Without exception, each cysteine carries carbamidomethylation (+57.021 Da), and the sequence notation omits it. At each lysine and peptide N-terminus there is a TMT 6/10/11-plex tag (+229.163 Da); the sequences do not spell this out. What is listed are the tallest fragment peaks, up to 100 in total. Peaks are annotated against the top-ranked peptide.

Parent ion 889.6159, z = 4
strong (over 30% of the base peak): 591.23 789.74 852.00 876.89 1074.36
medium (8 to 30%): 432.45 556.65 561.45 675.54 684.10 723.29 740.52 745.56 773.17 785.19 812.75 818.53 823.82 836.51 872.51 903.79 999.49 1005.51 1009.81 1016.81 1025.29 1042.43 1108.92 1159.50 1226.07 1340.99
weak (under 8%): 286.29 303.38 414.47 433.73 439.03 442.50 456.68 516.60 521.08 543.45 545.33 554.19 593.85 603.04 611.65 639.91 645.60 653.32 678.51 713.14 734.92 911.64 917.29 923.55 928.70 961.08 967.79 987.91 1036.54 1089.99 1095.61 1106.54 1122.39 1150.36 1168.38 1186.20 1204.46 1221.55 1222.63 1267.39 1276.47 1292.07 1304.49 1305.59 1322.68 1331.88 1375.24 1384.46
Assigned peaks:
303.38  y2
432.45  y3
439.03  y7^2
442.50  b2
521.08  b7^2
543.45  y4-H2O
556.65  b8^2
561.45  y4
591.23  b9-H3PO4^2
675.54  y5
723.29  b11-H3PO4^2
789.74  y6
823.82  b13-H3PO4^2
872.51  b13^2
903.79  b14-H3PO4^2
911.64  b6
967.79  b15-H3PO4^2
1005.51  y8
1016.81  b15^2
1025.29  b16-H3PO4^2
1074.36  b16^2
1106.54  y9
1108.92  b17-H2O^2
1168.38  b18^2
1221.55  y10
1222.63  y10+i
1322.68  y11
1340.99  b21^2
1375.24  b22-H2O^2
Best hit: LVPSEREAS(+79.97)PS(+79.97)NSCQDSTDTESNNEEQR
Confidence: about even, 45%
Competing matches: LVPSEREAS(+79.97)PSNS(+79.97)CQDSTDTESNNEEQR, about even, 45%
Localization is not certain.
Observed mass: 3554.434 Da

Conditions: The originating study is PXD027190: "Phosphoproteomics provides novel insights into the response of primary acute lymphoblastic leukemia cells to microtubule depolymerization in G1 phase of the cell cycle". This sample is of Homo sapiens origin. The study asks which protein expression and phosphorylation changes follow microtubule depolymerization by vincristine in G1-phase primary acute lymphoblastic leukemia cells. Elutriated G1 cells were treated with vehicle or vincristine for 12 h, with or without palbociclib pretreatment to block death induction, in biological triplicate and measured by TMT-multiplexed phosphoproteomics and total proteomics. Digestion: trypsin. Mass spectrometer: Orbitrap Fusion Lumos. Low-resolution MS/MS; allow 0.5 m/z on fragment masses.